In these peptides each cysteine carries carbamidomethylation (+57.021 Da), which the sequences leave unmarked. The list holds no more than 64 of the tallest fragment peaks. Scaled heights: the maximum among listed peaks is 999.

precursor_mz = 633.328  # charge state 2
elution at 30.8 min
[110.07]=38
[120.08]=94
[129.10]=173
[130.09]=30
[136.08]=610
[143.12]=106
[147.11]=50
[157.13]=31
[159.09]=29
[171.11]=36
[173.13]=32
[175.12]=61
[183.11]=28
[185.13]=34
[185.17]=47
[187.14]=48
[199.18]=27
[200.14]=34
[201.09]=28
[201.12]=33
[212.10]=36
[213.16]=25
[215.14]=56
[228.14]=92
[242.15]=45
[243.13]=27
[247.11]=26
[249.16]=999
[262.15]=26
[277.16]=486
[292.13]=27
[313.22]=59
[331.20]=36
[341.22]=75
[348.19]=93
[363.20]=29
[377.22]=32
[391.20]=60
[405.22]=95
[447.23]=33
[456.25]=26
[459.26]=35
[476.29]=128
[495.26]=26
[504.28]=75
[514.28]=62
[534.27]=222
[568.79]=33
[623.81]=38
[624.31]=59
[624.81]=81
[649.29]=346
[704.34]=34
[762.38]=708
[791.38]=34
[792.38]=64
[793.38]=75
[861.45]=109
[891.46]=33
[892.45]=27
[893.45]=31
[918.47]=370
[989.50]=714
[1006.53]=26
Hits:
1) YLAGVLDSNASR [99%]
Molecular formula: C54H88N16O19 | Calculated mass: 1264.6412 Da | Intensity explained: 76% | Cleavages seen: 9 of 11 | Precursor neutral mass: 1264.641 Da
Matched peaks: 136.08 immonium Y; 157.13 int(LA-CO); 175.12 y1; 185.13 int(LA); 185.17 int(VL-CO); 213.16 int(VL); 228.14 int(AGV); 242.15 int(LAG); 249.16 a2; 262.15 y2; 277.16 b2; 341.22 int(LAGV); 348.19 b3; 377.22 a4; 405.22 b4; 447.23 y4; 476.29 a5; 495.26 y10^2+; 504.28 b5; 534.27 y5; 624.81 precursor-NH3^2+; 649.29 y6; 762.38 y7; 861.45 y8; 918.47 y9; 989.50 y10

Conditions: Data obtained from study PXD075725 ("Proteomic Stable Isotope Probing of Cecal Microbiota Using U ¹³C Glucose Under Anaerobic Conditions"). Recorded for this sample: organism: mouse cecal microbiota; treatment: 100% U-13C glucose labelling; medium: deoxygenated M9 medium with 0.3 g/L sodium thioglycolate; setting: anaerobic incubation. The digesting enzyme was trypsin. MS/MS on Orbitrap Fusion Lumos, fragmentation by HCD.